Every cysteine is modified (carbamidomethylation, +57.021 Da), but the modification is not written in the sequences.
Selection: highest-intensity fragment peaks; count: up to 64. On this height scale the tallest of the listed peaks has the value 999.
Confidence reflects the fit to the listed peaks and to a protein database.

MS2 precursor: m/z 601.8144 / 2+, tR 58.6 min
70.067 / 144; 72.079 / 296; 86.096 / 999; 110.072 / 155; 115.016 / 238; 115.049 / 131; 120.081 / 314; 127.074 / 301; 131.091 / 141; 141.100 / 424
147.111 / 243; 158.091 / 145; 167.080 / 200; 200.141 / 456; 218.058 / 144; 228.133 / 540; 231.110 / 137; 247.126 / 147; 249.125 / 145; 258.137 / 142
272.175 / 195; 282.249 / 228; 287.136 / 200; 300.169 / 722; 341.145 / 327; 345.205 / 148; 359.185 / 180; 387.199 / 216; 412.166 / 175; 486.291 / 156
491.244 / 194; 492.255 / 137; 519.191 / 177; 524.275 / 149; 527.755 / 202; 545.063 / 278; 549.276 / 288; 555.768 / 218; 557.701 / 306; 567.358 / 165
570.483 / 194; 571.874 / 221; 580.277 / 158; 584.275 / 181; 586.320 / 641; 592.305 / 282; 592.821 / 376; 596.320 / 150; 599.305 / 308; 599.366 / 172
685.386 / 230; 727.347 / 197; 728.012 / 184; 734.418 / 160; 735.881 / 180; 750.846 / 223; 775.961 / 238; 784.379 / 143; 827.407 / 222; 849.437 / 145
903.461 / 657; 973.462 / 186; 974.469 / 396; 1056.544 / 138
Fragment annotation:
- immonium L/I, 86.096
- b2, 300.169
- y8, 903.461
- y5, 586.320
- p-H2O 2+, 592.821
- internal PQD, 341.145
- b5-H2O, 599.305
- immonium V, 72.079
- y1, 147.111
- y6, 685.386
- b3, 387.199
- a2, 272.175
- immonium P, 70.067
Best hit: LWSMVPQDVK, 0.95
Elemental formula: C55H87N13O15S
Monoisotopic mass: 1201.6165 Da
Precursor error: -1.9 ppm
Intensity explained: 33%
Cleavages seen: 5 of 9
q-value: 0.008
Protein match: Large ribosomal subunit protein uL15/eL18 domain-containing protein (L484_000089, W9RTX6)
Neutral mass: 1201.614 Da

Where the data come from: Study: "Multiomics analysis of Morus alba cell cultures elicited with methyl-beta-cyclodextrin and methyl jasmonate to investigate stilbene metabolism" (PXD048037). The sample under study is from Morus alba. Sample conditions: material: suspension culture cells; extract: total protein, phenol extraction, tryptic digest; treatment: control (unelicited); time: 72 h. The proteins had been digested by trypsin. The measurements used 6550 iFunnel Q-TOF LC/MS as the mass spectrometer and CID for fragmentation.